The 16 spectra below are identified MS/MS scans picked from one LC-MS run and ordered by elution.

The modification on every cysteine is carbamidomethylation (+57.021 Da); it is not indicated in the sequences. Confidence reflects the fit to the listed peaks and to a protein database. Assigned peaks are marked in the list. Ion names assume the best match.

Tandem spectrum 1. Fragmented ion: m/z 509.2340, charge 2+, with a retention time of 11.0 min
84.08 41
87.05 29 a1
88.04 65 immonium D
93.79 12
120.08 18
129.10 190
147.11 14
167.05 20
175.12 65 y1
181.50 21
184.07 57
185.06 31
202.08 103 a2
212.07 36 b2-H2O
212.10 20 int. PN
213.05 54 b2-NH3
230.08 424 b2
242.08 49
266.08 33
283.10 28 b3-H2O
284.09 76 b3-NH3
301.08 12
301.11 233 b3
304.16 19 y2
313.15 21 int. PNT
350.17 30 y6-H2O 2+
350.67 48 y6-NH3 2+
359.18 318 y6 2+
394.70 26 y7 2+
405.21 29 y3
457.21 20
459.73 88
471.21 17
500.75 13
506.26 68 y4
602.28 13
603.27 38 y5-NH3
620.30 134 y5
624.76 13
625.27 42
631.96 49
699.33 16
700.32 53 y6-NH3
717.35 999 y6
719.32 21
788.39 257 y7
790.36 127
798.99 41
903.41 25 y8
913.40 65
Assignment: NDAPNTTER 99%
Elemental formula: C39H64N14O18; Protein match: Elongation factor Ts, mitochondrial (EFTS, A0A9D4YQ80); Neutral mass: 1016.453 Da

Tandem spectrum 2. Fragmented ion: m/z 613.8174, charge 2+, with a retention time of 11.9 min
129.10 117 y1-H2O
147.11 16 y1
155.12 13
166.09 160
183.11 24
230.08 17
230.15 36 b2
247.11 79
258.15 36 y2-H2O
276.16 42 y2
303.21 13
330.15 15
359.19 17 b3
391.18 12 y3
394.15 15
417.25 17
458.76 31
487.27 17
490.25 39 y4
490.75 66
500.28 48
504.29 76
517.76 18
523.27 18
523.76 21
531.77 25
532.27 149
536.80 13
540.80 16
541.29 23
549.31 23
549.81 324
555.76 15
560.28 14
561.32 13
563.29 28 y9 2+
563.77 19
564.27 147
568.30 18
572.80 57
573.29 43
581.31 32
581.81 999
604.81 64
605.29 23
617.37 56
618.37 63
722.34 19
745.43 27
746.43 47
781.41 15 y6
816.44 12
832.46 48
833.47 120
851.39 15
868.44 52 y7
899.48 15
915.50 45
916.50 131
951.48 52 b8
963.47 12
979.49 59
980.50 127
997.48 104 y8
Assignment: TKESYKVDEK 90%
Elemental formula: C53H87N13O20; Protein match: Long chain acyl-CoA synthetase 9 (KIW84_061175, A0A9D5A3T3); Neutral mass: 1225.620 Da
Likely co-fragmented peptide: VM[Oxidation]M[Oxidation]SQLSNRK (2+), giving 247.11 is b2, 303.21 is y2, 394.15 is b3, 417.25 is y3, 504.29 is y4, 617.37 is y5, 745.43 is y6, 832.46 is y7

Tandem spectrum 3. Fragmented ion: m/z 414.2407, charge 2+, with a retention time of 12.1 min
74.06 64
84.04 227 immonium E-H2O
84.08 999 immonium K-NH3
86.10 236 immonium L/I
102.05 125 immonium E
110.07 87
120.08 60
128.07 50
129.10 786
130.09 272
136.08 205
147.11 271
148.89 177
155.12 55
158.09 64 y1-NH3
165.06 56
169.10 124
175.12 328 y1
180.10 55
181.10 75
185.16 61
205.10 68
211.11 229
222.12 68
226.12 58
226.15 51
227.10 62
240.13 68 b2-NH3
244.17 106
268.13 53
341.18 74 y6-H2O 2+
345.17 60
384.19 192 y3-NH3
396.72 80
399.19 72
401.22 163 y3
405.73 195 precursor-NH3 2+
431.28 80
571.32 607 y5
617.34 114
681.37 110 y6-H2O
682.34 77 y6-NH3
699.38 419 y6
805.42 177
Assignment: KQGIPER 95%
Elemental formula: C35H62N12O11; Neutral mass: 826.467 Da

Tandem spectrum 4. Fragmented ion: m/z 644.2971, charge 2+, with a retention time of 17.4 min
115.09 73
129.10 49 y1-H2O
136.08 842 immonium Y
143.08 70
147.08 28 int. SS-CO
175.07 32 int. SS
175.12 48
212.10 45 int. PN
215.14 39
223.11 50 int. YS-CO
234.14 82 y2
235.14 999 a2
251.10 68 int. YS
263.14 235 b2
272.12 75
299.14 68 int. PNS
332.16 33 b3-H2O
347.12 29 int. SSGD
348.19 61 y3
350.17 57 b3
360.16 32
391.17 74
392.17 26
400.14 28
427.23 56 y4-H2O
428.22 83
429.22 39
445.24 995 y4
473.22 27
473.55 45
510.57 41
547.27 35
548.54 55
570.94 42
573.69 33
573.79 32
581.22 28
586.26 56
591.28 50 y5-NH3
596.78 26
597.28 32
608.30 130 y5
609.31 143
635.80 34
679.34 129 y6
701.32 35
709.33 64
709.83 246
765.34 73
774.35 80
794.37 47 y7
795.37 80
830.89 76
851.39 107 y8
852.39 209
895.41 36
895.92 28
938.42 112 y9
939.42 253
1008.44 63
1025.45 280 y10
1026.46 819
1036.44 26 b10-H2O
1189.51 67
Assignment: VYSSGDAYPNSK 99%
Elemental formula: C56H82N14O21; Protein match: Tripeptidyl-peptidase 2 (KIW84_065364, A0A9D5A9N1); Neutral mass: 1286.580 Da

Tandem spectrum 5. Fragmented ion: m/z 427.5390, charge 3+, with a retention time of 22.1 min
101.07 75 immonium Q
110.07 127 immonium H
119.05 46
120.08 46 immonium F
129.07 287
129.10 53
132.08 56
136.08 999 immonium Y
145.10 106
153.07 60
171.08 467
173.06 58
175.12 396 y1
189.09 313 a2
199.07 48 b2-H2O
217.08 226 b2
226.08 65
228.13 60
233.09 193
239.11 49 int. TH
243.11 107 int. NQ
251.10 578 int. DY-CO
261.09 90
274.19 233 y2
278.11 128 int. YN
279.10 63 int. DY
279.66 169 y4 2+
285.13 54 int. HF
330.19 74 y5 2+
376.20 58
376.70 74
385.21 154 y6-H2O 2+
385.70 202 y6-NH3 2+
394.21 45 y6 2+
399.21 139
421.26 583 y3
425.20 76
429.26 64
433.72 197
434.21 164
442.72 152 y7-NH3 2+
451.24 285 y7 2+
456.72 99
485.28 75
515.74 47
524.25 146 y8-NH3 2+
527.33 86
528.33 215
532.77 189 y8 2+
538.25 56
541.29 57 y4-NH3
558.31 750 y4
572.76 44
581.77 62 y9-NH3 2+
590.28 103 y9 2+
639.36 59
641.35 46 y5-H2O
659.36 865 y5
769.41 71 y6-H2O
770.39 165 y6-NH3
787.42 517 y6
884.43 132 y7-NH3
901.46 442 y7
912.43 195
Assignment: TDYNQTHFVR 99%
Elemental formula: C56H81N17O18; Protein match: magnesium-protoporphyrin IX monomethyl ester (oxidative) cyclase (KIW84_032779, A0A9D4XUV2); Neutral mass: 1279.595 Da

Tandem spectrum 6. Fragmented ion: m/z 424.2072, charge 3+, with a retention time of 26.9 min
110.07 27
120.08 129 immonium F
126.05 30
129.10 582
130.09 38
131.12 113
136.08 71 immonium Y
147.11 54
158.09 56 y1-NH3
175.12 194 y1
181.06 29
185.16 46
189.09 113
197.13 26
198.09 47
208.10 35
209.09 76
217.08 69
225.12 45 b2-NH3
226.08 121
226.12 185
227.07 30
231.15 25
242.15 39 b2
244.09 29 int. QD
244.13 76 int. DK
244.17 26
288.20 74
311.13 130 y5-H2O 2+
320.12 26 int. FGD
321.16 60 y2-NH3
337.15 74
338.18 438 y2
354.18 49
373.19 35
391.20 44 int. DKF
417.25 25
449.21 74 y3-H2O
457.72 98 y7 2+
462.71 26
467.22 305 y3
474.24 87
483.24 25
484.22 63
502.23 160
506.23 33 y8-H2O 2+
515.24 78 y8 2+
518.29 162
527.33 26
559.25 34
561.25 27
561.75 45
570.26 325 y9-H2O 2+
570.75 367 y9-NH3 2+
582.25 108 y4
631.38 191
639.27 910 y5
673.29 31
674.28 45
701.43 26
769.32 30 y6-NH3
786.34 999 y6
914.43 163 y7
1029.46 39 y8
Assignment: LQDKFGDEYR 99%
Elemental formula: C56H83N15O19; Protein match: Zinc metalloprotease egy2 (KIW84_021136, A0A9D4YCN1); Neutral mass: 1269.600 Da

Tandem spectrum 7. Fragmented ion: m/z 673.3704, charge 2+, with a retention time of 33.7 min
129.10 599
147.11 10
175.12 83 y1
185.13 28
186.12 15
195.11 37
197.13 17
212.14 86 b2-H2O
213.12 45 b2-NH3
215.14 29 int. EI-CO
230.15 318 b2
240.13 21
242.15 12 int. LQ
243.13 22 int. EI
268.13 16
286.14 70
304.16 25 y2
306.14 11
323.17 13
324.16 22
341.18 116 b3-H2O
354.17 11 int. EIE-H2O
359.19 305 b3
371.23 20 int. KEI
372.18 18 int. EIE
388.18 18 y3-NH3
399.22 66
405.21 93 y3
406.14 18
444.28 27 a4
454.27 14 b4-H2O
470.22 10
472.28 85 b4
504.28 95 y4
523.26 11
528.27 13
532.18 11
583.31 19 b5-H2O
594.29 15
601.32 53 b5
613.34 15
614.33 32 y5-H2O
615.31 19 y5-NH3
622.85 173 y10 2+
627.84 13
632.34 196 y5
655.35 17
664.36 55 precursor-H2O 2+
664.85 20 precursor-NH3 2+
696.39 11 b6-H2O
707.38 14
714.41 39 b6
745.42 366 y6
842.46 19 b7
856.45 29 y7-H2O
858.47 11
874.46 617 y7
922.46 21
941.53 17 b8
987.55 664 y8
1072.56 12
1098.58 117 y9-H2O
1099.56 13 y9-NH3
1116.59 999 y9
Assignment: TKEIELQVTER 99%
Elemental formula: C57H100N16O21; Neutral mass: 1344.726 Da

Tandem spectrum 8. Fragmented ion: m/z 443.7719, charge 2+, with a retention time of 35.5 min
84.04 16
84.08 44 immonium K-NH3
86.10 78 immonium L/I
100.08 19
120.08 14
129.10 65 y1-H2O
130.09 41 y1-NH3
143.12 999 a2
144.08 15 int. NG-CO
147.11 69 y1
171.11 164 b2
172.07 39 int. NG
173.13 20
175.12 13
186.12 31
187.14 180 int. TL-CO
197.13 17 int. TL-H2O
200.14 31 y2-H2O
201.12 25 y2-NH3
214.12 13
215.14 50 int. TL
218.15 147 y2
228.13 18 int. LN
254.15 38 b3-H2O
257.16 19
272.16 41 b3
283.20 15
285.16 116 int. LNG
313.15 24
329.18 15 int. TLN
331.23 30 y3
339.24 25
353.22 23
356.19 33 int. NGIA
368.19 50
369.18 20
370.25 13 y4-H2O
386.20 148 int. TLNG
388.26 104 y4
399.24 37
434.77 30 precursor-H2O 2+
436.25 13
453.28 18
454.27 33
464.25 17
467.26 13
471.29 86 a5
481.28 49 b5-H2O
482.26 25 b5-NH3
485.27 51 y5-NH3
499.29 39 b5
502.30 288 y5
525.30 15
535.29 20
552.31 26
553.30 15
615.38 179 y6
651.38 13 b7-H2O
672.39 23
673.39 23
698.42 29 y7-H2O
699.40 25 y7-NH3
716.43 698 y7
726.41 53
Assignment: AVTLNGIAK 99%
Elemental formula: C39H71N11O12; Protein match: Chloroplast stem-loop binding protein of 41 kDa a (KIW84_061687, A0A9D4W580); Neutral mass: 885.529 Da

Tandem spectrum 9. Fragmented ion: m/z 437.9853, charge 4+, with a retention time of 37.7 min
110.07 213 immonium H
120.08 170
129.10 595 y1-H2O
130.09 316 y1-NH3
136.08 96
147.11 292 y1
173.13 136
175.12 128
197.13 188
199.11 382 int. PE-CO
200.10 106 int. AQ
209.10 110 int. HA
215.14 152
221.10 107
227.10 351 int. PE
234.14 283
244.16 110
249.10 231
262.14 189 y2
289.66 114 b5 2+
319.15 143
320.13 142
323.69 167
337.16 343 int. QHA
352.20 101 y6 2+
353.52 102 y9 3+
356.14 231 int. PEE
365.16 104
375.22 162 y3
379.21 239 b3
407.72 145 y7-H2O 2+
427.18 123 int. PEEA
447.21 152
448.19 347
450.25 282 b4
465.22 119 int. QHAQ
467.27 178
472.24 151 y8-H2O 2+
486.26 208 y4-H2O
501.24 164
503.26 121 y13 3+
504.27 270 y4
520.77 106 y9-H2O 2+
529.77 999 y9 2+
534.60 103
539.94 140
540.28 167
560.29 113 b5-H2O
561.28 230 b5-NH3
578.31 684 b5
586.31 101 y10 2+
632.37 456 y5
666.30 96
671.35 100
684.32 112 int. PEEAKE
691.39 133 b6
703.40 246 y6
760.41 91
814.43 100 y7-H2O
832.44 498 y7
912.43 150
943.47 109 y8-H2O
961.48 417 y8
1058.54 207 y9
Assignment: LQHAQLPEEAKELDK 99%
Elemental formula: C76H125N21O26; Neutral mass: 1747.912 Da

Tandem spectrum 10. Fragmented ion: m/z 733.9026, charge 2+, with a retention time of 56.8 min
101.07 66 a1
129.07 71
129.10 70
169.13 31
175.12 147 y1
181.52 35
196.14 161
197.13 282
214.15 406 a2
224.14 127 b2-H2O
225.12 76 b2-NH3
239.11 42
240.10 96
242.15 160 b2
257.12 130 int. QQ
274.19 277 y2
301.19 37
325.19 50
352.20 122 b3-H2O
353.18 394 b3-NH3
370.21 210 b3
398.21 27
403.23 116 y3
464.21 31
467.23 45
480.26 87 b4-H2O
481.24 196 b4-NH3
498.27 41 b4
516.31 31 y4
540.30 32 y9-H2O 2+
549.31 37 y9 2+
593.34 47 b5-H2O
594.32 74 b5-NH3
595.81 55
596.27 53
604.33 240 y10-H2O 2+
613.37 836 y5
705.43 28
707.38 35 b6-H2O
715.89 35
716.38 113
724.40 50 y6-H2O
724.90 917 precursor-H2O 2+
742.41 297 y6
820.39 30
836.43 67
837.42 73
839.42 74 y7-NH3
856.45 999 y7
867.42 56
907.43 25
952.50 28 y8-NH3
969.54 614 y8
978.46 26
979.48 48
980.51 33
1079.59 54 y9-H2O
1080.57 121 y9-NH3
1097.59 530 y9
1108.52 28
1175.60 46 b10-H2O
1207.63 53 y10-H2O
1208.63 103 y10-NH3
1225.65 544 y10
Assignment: QIQQLNEPIEVR 99%
Elemental formula: C63H107N19O21; Protein match: S1 motif domain-containing protein (KIW84_065128, A0A9D4WEK3); Neutral mass: 1465.791 Da

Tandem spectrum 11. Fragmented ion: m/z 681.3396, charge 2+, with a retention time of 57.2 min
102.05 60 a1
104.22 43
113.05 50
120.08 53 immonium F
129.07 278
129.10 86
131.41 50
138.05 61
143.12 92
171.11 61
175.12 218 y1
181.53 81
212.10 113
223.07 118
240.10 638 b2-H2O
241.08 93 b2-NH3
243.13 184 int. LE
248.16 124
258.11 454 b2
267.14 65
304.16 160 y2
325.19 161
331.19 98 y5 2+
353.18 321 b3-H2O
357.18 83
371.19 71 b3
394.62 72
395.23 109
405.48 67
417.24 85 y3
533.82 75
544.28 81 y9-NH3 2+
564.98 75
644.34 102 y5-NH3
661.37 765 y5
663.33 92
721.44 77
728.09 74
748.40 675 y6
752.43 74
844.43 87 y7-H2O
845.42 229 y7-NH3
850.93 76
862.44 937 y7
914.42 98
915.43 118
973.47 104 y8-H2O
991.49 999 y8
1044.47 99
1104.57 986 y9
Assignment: EQLENSPFLER 99%
Elemental formula: C59H92N16O21; Neutral mass: 1360.665 Da

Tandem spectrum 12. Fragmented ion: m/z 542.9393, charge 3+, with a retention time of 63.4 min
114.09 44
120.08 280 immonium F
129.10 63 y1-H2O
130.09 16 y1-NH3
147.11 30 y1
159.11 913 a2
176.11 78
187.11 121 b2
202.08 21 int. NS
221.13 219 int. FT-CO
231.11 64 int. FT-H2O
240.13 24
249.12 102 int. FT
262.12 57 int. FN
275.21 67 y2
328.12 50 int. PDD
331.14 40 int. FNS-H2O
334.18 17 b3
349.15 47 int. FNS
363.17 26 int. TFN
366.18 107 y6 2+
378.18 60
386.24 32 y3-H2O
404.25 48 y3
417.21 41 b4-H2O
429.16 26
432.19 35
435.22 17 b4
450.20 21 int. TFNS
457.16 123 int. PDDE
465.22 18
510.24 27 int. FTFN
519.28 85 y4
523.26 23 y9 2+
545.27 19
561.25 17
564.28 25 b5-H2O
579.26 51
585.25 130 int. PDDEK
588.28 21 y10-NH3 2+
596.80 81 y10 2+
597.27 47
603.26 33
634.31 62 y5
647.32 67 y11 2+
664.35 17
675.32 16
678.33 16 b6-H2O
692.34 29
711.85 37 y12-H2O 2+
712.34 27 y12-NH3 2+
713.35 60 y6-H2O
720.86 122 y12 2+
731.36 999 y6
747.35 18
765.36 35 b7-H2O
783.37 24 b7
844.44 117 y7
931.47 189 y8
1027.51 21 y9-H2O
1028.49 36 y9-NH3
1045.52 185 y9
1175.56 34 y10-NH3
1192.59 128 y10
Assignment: SVFTFNSLPDDEKK 99%
Elemental formula: C73H111N17O25; Protein match: Uncharacterized protein (KIW84_065278, A0A9D5A9F7); Neutral mass: 1625.796 Da

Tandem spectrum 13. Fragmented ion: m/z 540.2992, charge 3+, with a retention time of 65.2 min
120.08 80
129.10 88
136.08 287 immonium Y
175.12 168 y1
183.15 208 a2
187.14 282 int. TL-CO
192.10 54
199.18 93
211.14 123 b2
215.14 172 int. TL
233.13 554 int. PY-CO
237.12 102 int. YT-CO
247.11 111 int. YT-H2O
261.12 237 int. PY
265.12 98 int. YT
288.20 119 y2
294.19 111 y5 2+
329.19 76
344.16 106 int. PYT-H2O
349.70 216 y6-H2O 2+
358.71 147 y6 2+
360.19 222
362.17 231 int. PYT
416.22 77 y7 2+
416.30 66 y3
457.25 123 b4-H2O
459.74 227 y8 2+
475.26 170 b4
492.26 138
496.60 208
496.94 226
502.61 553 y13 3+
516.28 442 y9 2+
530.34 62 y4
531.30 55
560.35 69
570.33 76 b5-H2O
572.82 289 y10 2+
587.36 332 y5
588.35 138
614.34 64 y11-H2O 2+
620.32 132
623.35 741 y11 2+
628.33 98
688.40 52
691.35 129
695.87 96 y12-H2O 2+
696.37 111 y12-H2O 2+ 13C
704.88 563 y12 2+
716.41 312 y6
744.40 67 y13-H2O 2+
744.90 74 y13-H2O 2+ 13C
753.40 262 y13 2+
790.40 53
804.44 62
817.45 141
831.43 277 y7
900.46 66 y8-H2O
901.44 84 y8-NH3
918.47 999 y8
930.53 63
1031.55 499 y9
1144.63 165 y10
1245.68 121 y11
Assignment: LPYTLLSDEGNKIR 99%
Elemental formula: C72H119N19O23; Protein match: Peroxiredoxin Q, chloroplastic (KIW84_040684, A0A9D5AKE0); Neutral mass: 1617.876 Da
Likely co-fragmented peptide: KPLTTFELAQYGPR (3+), giving 329.19 is y3, 492.26 is y4, 620.32 is y5, 691.35 is y6, 804.44 is y7, 817.45 is b7, 930.53 is b8

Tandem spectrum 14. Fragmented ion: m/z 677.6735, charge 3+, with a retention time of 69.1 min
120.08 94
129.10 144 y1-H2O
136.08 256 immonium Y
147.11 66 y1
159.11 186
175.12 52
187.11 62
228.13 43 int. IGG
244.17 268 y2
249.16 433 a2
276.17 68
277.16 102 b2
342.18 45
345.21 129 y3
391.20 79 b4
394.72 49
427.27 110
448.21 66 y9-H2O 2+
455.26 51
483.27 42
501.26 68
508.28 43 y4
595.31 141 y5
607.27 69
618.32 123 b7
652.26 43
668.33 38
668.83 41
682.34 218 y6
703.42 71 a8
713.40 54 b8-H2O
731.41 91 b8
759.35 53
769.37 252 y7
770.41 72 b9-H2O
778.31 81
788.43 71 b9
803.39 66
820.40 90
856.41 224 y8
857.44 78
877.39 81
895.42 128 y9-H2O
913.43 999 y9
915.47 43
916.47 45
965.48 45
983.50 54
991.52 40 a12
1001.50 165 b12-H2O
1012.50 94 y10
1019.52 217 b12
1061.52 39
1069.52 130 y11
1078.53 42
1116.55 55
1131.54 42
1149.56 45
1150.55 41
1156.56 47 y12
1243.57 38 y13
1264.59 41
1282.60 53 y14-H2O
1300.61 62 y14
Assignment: YIGGLGGIGSSGVGSSSSYTPK 99%
Elemental formula: C88H139N23O32; Neutral mass: 2029.999 Da

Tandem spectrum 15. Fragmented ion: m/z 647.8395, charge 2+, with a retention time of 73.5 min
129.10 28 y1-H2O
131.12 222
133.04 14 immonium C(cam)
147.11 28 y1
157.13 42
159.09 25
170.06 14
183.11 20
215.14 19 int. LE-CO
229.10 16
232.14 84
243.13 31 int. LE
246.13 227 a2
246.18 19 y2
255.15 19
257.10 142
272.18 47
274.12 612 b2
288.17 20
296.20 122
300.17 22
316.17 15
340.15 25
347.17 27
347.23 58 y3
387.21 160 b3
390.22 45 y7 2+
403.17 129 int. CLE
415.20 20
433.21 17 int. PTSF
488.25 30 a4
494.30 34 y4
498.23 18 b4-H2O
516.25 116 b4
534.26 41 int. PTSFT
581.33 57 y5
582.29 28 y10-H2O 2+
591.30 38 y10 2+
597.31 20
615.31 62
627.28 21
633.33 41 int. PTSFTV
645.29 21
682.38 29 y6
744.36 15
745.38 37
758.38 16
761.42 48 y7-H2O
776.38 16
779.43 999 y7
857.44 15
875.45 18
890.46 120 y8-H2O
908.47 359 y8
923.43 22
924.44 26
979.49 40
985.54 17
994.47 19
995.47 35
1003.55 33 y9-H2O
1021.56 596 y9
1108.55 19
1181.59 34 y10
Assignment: LCLEPTSFTVK 99%
Elemental formula: C58H95N13O18S; Neutral mass: 1293.664 Da

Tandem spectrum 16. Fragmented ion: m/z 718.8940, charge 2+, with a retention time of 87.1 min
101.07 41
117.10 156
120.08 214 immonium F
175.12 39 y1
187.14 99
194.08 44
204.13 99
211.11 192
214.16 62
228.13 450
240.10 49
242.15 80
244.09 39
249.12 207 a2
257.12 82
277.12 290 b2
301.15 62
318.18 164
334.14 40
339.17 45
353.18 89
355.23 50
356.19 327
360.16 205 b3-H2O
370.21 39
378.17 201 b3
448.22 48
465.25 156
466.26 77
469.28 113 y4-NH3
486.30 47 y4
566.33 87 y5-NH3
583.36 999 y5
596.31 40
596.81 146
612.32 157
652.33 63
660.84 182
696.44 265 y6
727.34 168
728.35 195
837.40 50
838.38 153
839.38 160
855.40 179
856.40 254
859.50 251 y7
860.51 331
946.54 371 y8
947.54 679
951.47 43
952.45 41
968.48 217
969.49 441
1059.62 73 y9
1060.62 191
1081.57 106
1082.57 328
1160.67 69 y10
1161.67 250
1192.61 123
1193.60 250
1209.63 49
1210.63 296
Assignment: FETLSYLPPLTR 99%
Elemental formula: C68H105N15O19; Neutral mass: 1435.773 Da
Likely co-fragmented peptide: VQQLLQDFFNGK (2+), giving 204.13 is y2, 228.13 is b2, 318.18 is y3, 356.19 is b3, 465.25 is y4, 612.32 is y5, 727.34 is y6, 855.40 is y7, 968.48 is y8, 1081.57 is y9, 1209.63 is y10

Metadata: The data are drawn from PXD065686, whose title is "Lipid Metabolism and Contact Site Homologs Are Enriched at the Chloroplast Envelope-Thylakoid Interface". Organism of origin: Lathyrus oleraceus. The study asks how lipids move from the chloroplast envelope to the thylakoid membrane, testing for direct membrane contacts. Pea chloroplast membranes were split into inner envelope and thylakoid fractions and then separated on continuous sucrose gradients. Serial gradient fractions were profiled by proteomics to find proteins enriched in an intermediate-density membrane population. enzyme=trypsin. Mass spectrometer used: Orbitrap Eclipse.